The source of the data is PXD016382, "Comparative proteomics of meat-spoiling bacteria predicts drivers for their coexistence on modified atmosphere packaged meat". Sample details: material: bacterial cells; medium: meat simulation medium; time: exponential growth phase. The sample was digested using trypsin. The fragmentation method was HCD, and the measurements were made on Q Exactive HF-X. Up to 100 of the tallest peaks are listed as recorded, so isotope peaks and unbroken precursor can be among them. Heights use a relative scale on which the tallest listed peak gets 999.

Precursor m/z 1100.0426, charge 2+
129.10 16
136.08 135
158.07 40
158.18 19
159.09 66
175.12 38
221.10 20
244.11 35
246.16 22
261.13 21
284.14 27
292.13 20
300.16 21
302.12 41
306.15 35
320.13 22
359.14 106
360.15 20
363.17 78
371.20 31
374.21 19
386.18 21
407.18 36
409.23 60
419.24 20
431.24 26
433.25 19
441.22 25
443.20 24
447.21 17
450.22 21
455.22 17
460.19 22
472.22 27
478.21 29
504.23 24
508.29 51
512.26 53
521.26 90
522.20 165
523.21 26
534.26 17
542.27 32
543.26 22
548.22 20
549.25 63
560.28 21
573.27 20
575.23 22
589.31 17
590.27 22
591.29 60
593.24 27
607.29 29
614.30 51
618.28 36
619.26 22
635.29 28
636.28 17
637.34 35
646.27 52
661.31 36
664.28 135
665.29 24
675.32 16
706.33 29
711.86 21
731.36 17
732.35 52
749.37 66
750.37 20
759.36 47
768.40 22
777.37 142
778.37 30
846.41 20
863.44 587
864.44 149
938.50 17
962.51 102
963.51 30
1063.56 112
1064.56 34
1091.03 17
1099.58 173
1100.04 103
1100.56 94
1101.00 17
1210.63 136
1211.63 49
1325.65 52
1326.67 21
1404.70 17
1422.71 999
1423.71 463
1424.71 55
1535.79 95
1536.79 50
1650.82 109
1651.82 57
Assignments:
175.12	y1+ +R
246.16	y2+ +A
409.23	y3+ +Y
508.29	y4+ +V
637.34	y5+ +E
863.44	y7+ +PE
962.51	y8+ +V
1063.56	y9+ +T
1210.63	y10+ +F
1325.65	y11+ +D
1422.71	y12+ +P
711.86	y12++
1535.79	y13+ +L
768.40	y13++
1650.82	y14+ +D
306.15	b3+ +AAY
363.17	b4+ +G
549.25	b5+ +W
664.28	b6+ +D
777.37	b7+ +L
846.41	y7-NH3+
1404.70	y12-H2O+
646.27	b6-H2O+
759.36	b7-H2O+
521.26	a5+
636.28	a6+
749.37	a7+
1100.04	parent++
221.10	int. YG
244.11	int. GW
292.13	int. AYG
302.12	int. WD
359.14	int. GWD
407.18	int. YGW
455.22	int. VPEE
472.22	int. GWDL
512.26	int. WDLP
522.20	int. YGWD
560.28	int. PDFTV
136.08	immonium Y
159.09	immonium W
523.21	int. YGWD isotope
665.29	b6+ isotope
750.37	a7+ isotope
778.37	b7+ isotope
864.44	y7+ isotope
963.51	y8+ isotope
1064.56	y9+ isotope
1211.63	y10+ isotope
1423.71	y12+ isotope
1424.71	y12+ 2nd isotope
1536.79	y13+ isotope
1651.82	y14+ isotope
Assignment: AAYGWDLPDFTVPEEVYAR
Match probability: 99%
Modifications: none; Chemical formula: C103H143N23O31; Calculated mass: 2198.0320 Da; Mass error: +17.6 ppm; Matched intensity: 78%; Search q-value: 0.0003; Observed mass: 2198.071 Da